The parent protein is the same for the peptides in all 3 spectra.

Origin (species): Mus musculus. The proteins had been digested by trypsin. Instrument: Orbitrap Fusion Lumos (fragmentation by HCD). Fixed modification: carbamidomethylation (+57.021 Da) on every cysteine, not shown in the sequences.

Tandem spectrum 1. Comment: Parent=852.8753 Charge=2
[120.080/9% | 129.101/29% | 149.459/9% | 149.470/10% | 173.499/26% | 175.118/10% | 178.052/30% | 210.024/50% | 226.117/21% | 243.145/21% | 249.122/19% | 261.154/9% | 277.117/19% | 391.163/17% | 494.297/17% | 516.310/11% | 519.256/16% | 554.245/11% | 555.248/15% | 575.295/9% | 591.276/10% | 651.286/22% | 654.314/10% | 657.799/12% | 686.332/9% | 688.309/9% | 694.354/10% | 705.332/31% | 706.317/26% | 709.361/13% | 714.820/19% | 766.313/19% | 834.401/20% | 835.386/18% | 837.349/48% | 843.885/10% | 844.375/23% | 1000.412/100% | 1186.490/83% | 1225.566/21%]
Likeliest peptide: FENKWYADCTSAGR 0.99
Peak annotations:
[120.080/9% "immonium F" | 129.101/29% "?" | 149.459/9% "?" | 149.470/10% "?" | 173.499/26% "?" | 175.118/10% "y1" | 178.052/30% "?" | 210.024/50% "?" | 226.117/21% "?" | 243.145/21% "int. NK" | 249.122/19% "a2" | 261.154/9% "?" | 277.117/19% "b2" | 391.163/17% "b3" | 494.297/17% "?" | 516.310/11% "?" | 519.256/16% "b4" | 554.245/11% "?" | 555.248/15% "?" | 575.295/9% "?" | 591.276/10% "?" | 651.286/22% "y6" | 654.314/10% "?" | 657.799/12% "y11^2+" | 686.332/9% "?" | 688.309/9% "b5-NH3" | 694.354/10% "?" | 705.332/31% "b5" | 706.317/26% "?" | 709.361/13% "?" | 714.820/19% "y12^2+" | 766.313/19% "y7" | 834.401/20% "?" | 835.386/18% "?" | 837.349/48% "y8" | 843.885/10% "?" | 844.375/23% "?" | 1000.412/100% "y9" | 1186.490/83% "y10" | 1225.566/21% "?"]

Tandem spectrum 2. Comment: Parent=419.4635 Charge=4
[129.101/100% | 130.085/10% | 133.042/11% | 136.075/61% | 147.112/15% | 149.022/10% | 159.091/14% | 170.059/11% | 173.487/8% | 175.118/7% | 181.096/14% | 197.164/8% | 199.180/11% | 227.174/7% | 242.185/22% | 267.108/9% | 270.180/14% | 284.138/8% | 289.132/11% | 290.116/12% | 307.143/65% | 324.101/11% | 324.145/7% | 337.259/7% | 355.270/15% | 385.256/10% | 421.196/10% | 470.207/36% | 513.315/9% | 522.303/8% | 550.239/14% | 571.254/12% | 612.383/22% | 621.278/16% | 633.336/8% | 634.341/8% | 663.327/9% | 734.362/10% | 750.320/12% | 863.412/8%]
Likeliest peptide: LKLPWHEAETYCK 0.99
Peak annotations:
[129.101/100% "y1-H2O" | 130.085/10% "y1-NH3" | 133.042/11% "immonium C(cam)" | 136.075/61% "immonium Y" | 147.112/15% "y1" | 149.022/10% "?" | 159.091/14% "immonium W" | 170.059/11% "?" | 173.487/8% "?" | 175.118/7% "?" | 181.096/14% "?" | 197.164/8% "?" | 199.180/11% "?" | 227.174/7% "?" | 242.185/22% "b2" | 267.108/9% "int. HE" | 270.180/14% "?" | 284.138/8% "int. PW" | 289.132/11% "y2-H2O" | 290.116/12% "y2-NH3" | 307.143/65% "y2" | 324.101/11% "int. YC" | 324.145/7% "int. WH" | 337.259/7% "b3-H2O" | 355.270/15% "b3" | 385.256/10% "?" | 421.196/10% "int. PWH" | 470.207/36% "y3" | 513.315/9% "?" | 522.303/8% "?" | 550.239/14% "int. PWHE" | 571.254/12% "y4" | 612.383/22% "?" | 621.278/16% "int. PWHEA" | 633.336/8% "?" | 634.341/8% "?" | 663.327/9% "?" | 734.362/10% "?" | 750.320/12% "int. PWHEAE" | 863.412/8% "?"]

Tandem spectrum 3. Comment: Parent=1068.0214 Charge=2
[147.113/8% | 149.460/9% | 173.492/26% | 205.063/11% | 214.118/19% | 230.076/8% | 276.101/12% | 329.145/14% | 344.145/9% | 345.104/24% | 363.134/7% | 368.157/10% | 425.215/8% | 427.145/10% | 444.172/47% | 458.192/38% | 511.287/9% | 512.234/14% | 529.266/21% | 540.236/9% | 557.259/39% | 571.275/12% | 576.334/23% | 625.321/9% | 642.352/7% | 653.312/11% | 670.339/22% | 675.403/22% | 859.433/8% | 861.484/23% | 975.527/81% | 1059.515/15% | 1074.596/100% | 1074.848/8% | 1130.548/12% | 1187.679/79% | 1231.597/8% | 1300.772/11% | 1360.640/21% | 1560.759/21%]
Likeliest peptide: M[Oxidation]GASLVSIETAAESSFLSYR 0.99
Peak annotations:
[147.113/8% "?" | 149.460/9% "?" | 173.492/26% "?" | 205.063/11% "b2" | 214.118/19% "?" | 230.076/8% "?" | 276.101/12% "b3" | 329.145/14% "?" | 344.145/9% "?" | 345.104/24% "?" | 363.134/7% "b4" | 368.157/10% "?" | 425.215/8% "y3" | 427.145/10% "?" | 444.172/47% "?" | 458.192/38% "?" | 511.287/9% "b6-CH4SO" | 512.234/14% "?" | 529.266/21% "?" | 540.236/9% "?" | 557.259/39% "y10-NH3^2+" | 571.275/12% "?" | 576.334/23% "?" | 625.321/9% "?" | 642.352/7% "?" | 653.312/11% "?" | 670.339/22% "?" | 675.403/22% "?" | 859.433/8% "y7" | 861.484/23% "?" | 975.527/81% "?" | 1059.515/15% "y9" | 1074.596/100% "?" | 1074.848/8% "?" | 1130.548/12% "y10" | 1187.679/79% "?" | 1231.597/8% "y11" | 1300.772/11% "?" | 1360.640/21% "y12" | 1560.759/21% "y14"]

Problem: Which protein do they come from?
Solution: Macrophage mannose receptor 1 (Mrc1, Q61830).

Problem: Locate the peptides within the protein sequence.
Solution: FENKWYADCTSAGR (174-187), LKLPWHEAETYCK (1111-1123), MGASLVSIETAAESSFLSYR (1265-1284).

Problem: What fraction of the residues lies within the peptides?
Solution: 3% of the protein: 47 of 1456 residues.